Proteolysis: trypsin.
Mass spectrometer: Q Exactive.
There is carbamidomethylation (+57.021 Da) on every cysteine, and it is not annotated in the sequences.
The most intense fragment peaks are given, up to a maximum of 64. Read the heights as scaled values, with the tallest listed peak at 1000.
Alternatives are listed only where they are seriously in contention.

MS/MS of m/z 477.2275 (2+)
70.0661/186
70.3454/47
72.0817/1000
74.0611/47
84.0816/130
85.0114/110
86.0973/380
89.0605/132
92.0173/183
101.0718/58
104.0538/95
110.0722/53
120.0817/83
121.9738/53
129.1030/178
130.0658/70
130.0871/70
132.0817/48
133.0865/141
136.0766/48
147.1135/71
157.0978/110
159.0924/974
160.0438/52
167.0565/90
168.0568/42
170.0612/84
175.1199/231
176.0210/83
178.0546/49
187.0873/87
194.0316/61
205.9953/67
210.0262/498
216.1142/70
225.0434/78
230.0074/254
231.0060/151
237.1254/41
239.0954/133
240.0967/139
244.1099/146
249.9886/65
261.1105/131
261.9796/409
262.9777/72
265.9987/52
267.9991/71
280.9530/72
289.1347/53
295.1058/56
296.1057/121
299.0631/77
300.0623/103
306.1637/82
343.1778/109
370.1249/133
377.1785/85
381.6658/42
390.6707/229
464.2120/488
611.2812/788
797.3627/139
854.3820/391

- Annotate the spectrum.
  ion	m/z
immonium V	72.0817
immonium W	159.0924
y5	611.2812
y4	464.2120
y7	854.3820
y1	175.1199
y6-NH3++	390.6707
a2	129.1030
int GW	244.1099
y6	797.3627
b2	157.0978
b3	343.1778
y3	377.1785
immonium F	120.0817
int GW-CO	216.1142

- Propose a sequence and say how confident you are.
  VGWFSSDR (firm)

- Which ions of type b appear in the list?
  b2 and b3.

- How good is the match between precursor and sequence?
  With a calculated m/z of 477.2274, the error comes to +0.2 ppm.